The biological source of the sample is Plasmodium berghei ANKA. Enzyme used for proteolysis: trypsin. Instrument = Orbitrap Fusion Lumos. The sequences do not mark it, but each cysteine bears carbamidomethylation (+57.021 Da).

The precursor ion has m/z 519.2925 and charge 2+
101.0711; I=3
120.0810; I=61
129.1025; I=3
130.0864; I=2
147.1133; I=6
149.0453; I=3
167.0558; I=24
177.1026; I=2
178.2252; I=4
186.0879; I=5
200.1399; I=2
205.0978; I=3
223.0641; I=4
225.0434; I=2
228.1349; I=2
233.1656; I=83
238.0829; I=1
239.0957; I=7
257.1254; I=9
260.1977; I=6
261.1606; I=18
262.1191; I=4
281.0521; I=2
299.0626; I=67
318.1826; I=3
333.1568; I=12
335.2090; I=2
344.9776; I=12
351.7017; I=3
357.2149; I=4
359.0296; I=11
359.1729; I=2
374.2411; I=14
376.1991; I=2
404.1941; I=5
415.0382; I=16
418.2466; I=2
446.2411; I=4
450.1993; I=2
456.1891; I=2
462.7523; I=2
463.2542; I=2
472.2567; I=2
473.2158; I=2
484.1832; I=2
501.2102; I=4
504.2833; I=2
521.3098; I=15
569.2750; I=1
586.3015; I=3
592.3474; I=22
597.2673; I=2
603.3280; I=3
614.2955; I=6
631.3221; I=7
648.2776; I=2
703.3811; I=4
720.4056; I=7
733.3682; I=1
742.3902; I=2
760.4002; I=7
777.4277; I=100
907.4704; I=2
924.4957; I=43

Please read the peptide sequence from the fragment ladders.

The 2+ precursor ion, m/z 519.2925, has neutral mass 1036.570 Da.

Start at 19.018 (water plus a proton) and follow the y series from the C-terminus:
y1 147.1133: +128.0955 = K
y2 260.1977: +113.0844 = L/I
y3 374.2411: +114.0434 = N
y4 521.3098: +147.0687 = F
y5 592.3474: +71.0376 = A
y6 720.4056: +128.0582 = Q
y7 777.4277: +57.0221 = G
y8 924.4957: +147.0680 = F
Delta mass, final y ion to intact peptide (MH+): 113.08 = L/I

b ions, from the N-terminus, starting at a proton (1.007):
b2 261.1606: +260.1533 = a mass that would fit F + L/I
b3 318.1826: +57.0220 = G
b4 446.2411: +128.0585 = Q

Peptide matched to the spectrum: IFGQAFNIK, computed mass 1036.571 Da. The ladders do not distinguish L from I.

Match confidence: 99%
Fragment ions: 101.0711 is Q immonium | 120.0810 is F immonium | 129.1025 is y1-18 | 130.0864 is y1-17 | 147.1133 is y1 | 177.1026 is FG-28 internal | 186.0879 is GQ internal | 200.1399 is NI-28 internal | 205.0978 is FG internal | 228.1349 is NI internal | 233.1656 is a2 | 257.1254 is GQA internal | 260.1977 is y2 | 261.1606 is b2 | 262.1191 is FN internal | 318.1826 is b3 | 333.1568 is FGQ internal | 357.2149 is y3-17 | 374.2411 is y3 | 404.1941 is FGQA internal | 418.2466 is a4 | 446.2411 is b4 | 462.7523 is y8^2+ | 504.2833 is y4-17 | 521.3098 is y4 | 592.3474 is y5 | 703.3811 is y6-17 | 720.4056 is y6 | 760.4002 is y7-17 | 777.4277 is y7 | 907.4704 is y8-17 | 924.4957 is y8